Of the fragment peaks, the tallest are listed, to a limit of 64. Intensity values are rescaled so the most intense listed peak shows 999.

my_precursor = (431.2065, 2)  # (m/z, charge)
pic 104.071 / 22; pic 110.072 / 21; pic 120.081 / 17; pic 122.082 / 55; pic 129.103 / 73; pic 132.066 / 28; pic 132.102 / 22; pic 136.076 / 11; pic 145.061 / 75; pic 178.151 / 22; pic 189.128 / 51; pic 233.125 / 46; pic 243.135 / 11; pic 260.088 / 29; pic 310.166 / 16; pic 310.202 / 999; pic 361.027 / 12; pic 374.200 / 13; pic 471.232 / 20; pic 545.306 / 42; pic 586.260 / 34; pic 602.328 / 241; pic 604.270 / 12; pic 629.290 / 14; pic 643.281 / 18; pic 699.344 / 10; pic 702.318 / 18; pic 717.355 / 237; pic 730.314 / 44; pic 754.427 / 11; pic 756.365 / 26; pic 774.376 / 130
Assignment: SGDGGRAEL
Assignment confidence: 98%
Molecular formula: C33H56N12O15
Theoretical neutral mass: 860.3988 Da
Explained intensity: 37%
Bonds covered: 5 of 8
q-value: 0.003
From protein: Threonine--tRNA ligase 1, cytoplasmic (TARS1, P26639)
Taxon: Homo sapiens
Explained peaks: 132.102 is y1, 145.061 is b2, 243.135 is y2-18, 260.088 is b3, 545.306 is y5, 602.328 is y6, 699.344 is y7-18, 702.318 is a8, 717.355 is y7, 730.314 is b8, 756.365 is y8-18, 774.376 is y8

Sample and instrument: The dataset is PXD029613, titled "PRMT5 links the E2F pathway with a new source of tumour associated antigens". Organism: Homo sapiens. Sample conditions: strain: HCT116; material: colon cancer cells. Enzyme: none (no digestion step). Mass spectrometer: Orbitrap Fusion Lumos.